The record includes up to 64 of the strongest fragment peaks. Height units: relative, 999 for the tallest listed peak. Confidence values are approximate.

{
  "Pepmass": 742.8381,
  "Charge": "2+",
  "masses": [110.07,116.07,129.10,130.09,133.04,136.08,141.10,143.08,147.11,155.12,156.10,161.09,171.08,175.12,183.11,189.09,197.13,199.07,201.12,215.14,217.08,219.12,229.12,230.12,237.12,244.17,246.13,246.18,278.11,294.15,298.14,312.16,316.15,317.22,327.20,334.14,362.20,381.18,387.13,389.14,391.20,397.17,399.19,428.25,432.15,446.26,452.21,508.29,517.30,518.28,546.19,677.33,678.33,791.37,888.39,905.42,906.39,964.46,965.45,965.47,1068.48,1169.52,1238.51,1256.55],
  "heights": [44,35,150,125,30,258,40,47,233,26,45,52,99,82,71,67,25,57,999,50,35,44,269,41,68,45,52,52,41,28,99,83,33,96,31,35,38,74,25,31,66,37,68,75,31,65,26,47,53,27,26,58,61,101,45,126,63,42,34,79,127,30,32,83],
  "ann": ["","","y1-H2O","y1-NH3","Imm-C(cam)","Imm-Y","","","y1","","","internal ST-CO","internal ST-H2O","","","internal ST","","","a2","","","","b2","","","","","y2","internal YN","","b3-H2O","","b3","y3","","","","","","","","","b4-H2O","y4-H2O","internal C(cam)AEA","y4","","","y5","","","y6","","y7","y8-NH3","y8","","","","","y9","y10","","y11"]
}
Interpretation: DISTYNNC(cam)AEAVK, 99%
Formula: C61H97N17O24S
Error: +0.2 ppm
Matched intensity: 67%
Bond coverage: 11 of 12
Residues whose order the peaks leave open: D1-I2

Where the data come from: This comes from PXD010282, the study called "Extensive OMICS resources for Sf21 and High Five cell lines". The study covers Spodoptera frugiperda and Trichoplusia ni. Digestion protease: trypsin. These are deconvoluted peaks, so an ion of higher charge, the precursor included, can appear at its 1+ m/z.